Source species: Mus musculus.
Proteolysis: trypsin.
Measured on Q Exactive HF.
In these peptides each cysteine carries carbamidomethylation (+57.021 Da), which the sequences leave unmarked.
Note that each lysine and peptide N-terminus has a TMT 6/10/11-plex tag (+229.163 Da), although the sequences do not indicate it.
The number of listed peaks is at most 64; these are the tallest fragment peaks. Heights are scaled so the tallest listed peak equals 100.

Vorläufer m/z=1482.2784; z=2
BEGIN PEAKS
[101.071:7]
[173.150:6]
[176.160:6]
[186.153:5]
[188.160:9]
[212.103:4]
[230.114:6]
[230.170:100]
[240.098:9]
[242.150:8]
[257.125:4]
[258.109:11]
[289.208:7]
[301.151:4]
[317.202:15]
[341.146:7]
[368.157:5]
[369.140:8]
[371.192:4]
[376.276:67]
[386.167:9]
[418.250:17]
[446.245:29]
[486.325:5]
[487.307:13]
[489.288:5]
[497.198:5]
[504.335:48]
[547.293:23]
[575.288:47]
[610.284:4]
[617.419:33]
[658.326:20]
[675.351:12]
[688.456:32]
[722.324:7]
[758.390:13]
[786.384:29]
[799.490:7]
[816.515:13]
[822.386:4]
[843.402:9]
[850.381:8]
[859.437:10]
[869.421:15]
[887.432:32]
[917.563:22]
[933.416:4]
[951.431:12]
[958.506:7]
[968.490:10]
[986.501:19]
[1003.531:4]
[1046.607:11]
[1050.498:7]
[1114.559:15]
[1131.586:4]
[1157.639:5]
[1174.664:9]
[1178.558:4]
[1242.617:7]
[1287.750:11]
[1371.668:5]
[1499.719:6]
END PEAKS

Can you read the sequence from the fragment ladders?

Neutral precursor mass: 2962.542 Da, from m/z 1482.2784 at charge 2+.

y series from the C-terminal end, starting value H2O + H+ (19.018):
y1 376.276: +357.258 = K(+229.16)
y2 504.335: +128.059 = Q
y3 617.419: +113.084 = L/I
y4 688.456: +71.037 = A
y5 816.515: +128.059 = Q
y6 917.563: +101.048 = T
y7 1046.607: +129.044 = E
y8 1174.664: +128.057 = Q
y9 1287.750: +113.086 = L/I
The gap from the last y ion to the whole peptide (MH+) is 1675.80, which corresponds to unidentified residues

b series read N-terminus first; origin at a proton (1.007):
b1 317.202: +316.195 = S with the terminal +229.16
b2 446.245: +129.043 = E
b3 575.288: +129.043 = E
b4 722.324: +147.036 = M(+15.99)
b5 850.381: +128.057 = Q
b6 951.431: +101.050 = T
b7 1050.498: +99.067 = V
b8 1178.558: +128.060 = Q

Across the two ladders, b 1178.558 to the complement of y 1287.750: 498.25 = unidentified residues

That gives SEEM[+15.9949]QTVQ[498.25]LQETQALQK; these steps do not settle the rest. L stands for leucine or isoleucine, which have the same mass.

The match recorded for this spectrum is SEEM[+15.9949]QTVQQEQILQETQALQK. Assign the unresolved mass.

498.25 = QEQI (calculated 498.244)
The whole peptide comes to 2962.532 Da, against 2962.542 measured.

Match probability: 99%
Fragment assignments: 101.071 [immonium Q], 212.103 [internal-QT-H2O], 230.114 [internal-QT], 230.170 [whole tag], 240.098 [internal-QE-H2O], 242.150 [internal-QI], 257.125 [internal-QQ], 258.109 [internal-QE], 289.208 [a1], 301.151 [internal-TQA], 317.202 [b1], 368.157 [internal-QQE-H2O], 371.192 [internal-EQI], 376.276 [y1], 386.167 [internal-QQE], 418.250 [a2], 446.245 [b2], 486.325 [y2-H2O], 487.307 [y2-NH3], 504.335 [y2], 547.293 [a3], 575.288 [b3], 617.419 [y3], 658.326 [b4-CH4SO], 688.456 [y4], 722.324 [b4], 786.384 [b5-CH4SO], 799.490 [y5-NH3], 816.515 [y5], 822.386 [a5], 850.381 [b5], 887.432 [b6-CH4SO], 917.563 [y6], 933.416 [b6-H2O], 951.431 [b6], 986.501 [b7-CH4SO], 1046.607 [y7], 1050.498 [b7], 1114.559 [b8-CH4SO], 1157.639 [y8-NH3], 1174.664 [y8], 1178.558 [b8], 1242.617 [b9-CH4SO], 1287.750 [y9], 1371.668 [b10-CH4SO], 1499.719 [b11-CH4SO]